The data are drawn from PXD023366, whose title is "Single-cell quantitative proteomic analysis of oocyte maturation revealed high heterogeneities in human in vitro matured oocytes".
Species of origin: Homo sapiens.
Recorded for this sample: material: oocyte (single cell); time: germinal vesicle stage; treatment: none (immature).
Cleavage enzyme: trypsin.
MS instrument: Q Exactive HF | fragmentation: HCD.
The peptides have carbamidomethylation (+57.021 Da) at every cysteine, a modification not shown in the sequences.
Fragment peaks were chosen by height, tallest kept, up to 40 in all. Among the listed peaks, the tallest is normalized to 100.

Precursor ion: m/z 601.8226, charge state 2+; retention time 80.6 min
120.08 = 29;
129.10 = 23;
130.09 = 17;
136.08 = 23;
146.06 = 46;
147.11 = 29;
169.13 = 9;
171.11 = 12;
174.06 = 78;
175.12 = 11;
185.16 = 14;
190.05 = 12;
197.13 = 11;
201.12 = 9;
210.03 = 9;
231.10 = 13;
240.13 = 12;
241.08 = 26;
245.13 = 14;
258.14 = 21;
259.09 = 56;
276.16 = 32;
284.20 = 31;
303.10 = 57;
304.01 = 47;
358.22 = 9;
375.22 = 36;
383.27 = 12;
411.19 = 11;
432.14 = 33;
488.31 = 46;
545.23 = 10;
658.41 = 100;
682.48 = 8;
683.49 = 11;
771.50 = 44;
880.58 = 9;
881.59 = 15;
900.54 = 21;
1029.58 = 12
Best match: (ac)-MEEIGILVEK
Assignment confidence: 0.99
Modifications: acetylation on the N-terminus
Monoisotopic mass: 1201.6264 Da
Matched intensity: 74%
Bonds covered: 8 of 9
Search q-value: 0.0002
Protein match: 26S proteasome regulatory subunit 6B (PSMC4, P43686)
Ions assigned:
* 129.10 = y1-H2O
* 130.09 = y1-NH3
* 146.06 = a1
* 147.11 = y1
* 171.11 = internal IG
* 174.06 = b1
* 231.10 = internal EE-CO
* 241.08 = internal EE-H2O
* 258.14 = y2-H2O
* 259.09 = internal EE
* 276.16 = y2
* 284.20 = internal IGI
* 303.10 = b2
* 375.22 = y3
* 383.27 = internal GILV
* 432.14 = b3
* 488.31 = y4
* 545.23 = b4
* 658.41 = y6
* 771.50 = y7
* 900.54 = y8
* 1029.58 = y9